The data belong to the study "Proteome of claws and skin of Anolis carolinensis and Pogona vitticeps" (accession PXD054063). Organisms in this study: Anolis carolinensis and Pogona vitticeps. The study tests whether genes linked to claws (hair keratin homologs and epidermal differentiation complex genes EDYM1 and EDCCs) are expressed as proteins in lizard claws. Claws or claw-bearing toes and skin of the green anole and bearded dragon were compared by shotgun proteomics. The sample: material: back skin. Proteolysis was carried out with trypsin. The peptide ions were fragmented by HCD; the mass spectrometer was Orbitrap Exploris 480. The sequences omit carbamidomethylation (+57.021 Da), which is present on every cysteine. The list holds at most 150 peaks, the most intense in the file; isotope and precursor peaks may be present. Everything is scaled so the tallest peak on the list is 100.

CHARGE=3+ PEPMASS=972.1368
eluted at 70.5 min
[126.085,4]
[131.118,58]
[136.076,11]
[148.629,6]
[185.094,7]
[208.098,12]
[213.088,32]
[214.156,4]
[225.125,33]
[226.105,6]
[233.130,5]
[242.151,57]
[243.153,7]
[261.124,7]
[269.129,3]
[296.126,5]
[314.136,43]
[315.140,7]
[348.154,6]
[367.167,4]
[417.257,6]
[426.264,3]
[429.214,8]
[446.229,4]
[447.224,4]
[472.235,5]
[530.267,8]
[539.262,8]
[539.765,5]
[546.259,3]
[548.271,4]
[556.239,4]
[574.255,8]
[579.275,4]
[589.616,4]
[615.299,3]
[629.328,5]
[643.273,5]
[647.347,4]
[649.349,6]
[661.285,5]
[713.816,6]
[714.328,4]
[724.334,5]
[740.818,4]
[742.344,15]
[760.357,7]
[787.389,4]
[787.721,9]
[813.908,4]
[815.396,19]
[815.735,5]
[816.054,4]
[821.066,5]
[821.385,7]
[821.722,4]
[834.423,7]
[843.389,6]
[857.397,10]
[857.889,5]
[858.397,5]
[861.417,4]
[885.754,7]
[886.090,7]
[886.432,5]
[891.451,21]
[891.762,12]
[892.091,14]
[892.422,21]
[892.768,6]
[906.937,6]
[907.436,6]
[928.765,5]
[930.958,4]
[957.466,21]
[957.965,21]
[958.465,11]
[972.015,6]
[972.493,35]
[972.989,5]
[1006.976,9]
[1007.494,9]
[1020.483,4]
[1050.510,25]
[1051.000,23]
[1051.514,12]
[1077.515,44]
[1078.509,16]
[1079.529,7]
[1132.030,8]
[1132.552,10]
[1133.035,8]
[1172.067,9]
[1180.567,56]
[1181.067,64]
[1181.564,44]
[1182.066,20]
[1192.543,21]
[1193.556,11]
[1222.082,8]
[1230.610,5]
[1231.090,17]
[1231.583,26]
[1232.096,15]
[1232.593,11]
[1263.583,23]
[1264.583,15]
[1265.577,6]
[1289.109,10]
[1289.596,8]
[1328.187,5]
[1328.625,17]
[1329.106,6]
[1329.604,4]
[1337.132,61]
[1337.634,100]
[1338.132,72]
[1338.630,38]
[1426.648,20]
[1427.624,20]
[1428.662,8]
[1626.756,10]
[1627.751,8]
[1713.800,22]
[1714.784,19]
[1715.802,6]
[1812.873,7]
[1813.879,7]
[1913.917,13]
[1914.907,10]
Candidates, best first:
  LQPDTPYSVTVSSIYADGEGGQMTGRGK - secure
Mods: none; Bonds covered: 18 of 27; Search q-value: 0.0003; Residues the ladder does not order: L1-Q2, P3-D4, S8-V9, S13-I14, G21-Q22, M23-T24, G25-K28
Annotated peaks:
136.076 → immonium Y
185.094 → internal-PD-28
213.088 → internal-PD
214.156 → a2
225.125 → b2-17
233.130 → internal-PY-28
242.151 → b2
243.153 → b2 13C
261.124 → internal-PY
296.126 → internal-PDT-18
314.136 → internal-PDT
315.140 → internal-PDT 13C
417.257 → y4
446.229 → y9^2
447.224 → internal-PYSV
539.262 → y11^2
539.765 → y11^2 13C
548.271 → internal-PYSVT
574.255 → internal-PDTPY
647.347 → internal-PYSVTV
649.349 → y6
661.285 → internal-PDTPYS
713.816 → y14^2
815.396 → b7
834.423 → y8
857.397 → y17^2
891.451 → y9
891.762 → y26^3
892.091 → y26^3 13C
892.422 → y26^3 13C2
906.937 → y18^2
907.436 → y18^2 13C
957.466 → y19^2
957.965 → y19^2 13C
958.465 → y19^2 13C2
1020.483 → y10
1050.510 → y21^2
1077.515 → y11
1078.509 → y11 13C
1132.030 → y22^2
1172.067 → y23-17^2
1180.567 → y23^2
1181.067 → y23^2 13C
1181.564 → y23^2 13C2
1182.066 → y23^2 13C3
1192.543 → y12
1193.556 → y12 13C
1222.082 → y24-18^2
1231.090 → y24^2
1231.583 → y24^2 13C
1263.583 → y13
1264.583 → y13 13C
1265.577 → y13 13C2
1328.625 → y26-17^2
1337.132 → y26^2
1337.634 → y26^2 13C
1338.132 → y26^2 13C2
1338.630 → y26^2 13C3
1426.648 → y14
1626.756 → y16
1627.751 → y16 13C
1713.800 → y17
1812.873 → y18
1813.879 → y18 13C
1913.917 → y19
1914.907 → y19 13C